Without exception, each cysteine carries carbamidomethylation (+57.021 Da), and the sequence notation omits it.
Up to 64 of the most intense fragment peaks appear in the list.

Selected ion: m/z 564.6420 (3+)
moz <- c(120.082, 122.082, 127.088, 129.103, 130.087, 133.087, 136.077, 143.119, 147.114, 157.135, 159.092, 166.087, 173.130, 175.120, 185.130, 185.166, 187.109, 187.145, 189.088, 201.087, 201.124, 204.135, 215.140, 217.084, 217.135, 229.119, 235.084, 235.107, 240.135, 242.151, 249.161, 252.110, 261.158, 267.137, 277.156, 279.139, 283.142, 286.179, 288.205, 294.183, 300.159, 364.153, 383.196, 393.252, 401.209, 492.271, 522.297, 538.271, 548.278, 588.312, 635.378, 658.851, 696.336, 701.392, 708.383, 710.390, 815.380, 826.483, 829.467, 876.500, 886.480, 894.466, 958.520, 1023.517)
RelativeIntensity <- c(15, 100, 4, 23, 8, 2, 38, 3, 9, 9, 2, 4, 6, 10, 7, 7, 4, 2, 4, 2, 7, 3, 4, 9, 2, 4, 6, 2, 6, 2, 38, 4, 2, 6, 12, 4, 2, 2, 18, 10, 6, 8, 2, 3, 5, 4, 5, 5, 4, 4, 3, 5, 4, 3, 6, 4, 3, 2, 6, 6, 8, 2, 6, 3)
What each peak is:
- imm F, 120.082
- y1-18, 129.103
- y1-17, 130.087
- imm Y, 136.077
- y1, 147.114
- a2, 249.161
- b2, 277.156
- y2, 294.183
- y3, 393.252
- y4, 522.297
- b5-18, 588.312
- y5, 635.378
- y11(2+), 658.851
- y12(2+), 708.383
- y7, 829.467
Best match: YLVTEKEGHIEVFK
Probability: 0.99
Next best: none in contention
Monoisotopic mass: 1690.8930 Da | Precursor mass error: +6.6 ppm | Intensity explained: 36% | Cleavages seen: 8 of 13 | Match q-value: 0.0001 | From protein: Hemelipoglycoprotein, putative (IscW_ISCW012423, B7QGE2) | Protein positions: 161-174

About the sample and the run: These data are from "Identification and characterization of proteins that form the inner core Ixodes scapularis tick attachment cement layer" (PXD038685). Organisms in this study: Ixodes scapularis and Oryctolagus cuniculus. Peptides were generated by digestion with trypsin. Spectra from Q Exactive HF.